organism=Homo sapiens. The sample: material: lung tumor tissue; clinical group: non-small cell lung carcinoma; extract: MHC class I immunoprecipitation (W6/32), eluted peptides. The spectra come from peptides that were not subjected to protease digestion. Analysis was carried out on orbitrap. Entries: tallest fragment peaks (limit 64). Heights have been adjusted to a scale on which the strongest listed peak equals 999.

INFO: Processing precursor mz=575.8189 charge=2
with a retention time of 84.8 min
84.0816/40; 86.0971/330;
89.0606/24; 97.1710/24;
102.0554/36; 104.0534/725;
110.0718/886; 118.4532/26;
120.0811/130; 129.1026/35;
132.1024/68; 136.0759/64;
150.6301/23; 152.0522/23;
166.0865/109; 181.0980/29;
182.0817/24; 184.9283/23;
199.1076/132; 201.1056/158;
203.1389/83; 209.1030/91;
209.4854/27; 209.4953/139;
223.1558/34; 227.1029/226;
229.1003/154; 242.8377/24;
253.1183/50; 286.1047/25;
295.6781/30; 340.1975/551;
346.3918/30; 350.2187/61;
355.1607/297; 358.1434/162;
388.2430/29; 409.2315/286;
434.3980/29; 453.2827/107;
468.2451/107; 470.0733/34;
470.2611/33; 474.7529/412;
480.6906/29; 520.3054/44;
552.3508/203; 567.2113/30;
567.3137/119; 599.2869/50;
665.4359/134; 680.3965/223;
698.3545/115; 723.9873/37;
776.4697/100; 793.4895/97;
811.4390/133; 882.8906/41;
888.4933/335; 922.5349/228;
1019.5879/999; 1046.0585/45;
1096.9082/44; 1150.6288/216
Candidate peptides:
#1 MPEQIVIHAL (99%)
Chemical formula: C52H87N13O14S
Calculated monoisotopic mass: 1149.6216 Da
Mass error: +1.4 ppm
Explained intensity: 79%
Bond coverage: 9 of 9
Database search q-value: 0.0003
Protein: Cohesin subunit SA-2 (STAG2, Q8N3U4)
Position in protein: 725-734
Organism: Homo sapiens
Order not fixed by the main ion series: none
Assigned peaks: 86.0971 imm(L/I) | 102.0554 imm(E) | 104.0534 imm(M) | 110.0718 imm(H) | 132.1024 y1 | 199.1076 int(PE-CO) | 201.1056 a2 | 203.1389 y2 | 209.1030 int(HA) | 227.1029 int(PE) | 229.1003 b2 | 340.1975 y3 | 350.2187 int(VIH) | 355.1607 int(PEQ) | 358.1434 b3 | 453.2827 y4 | 468.2451 int(PEQI) | 470.2611 int(EQIV) | 474.7529 b8^2 | 552.3508 y5 | 567.3137 int(PEQIV) | 599.2869 b5 | 665.4359 y6 | 680.3965 int(PEQIVI) | 698.3545 b6 | 776.4697 y7-NH3 | 793.4895 y7 | 811.4390 b7 | 922.5349 y8 | 1019.5879 y9 | 1150.6288 precursor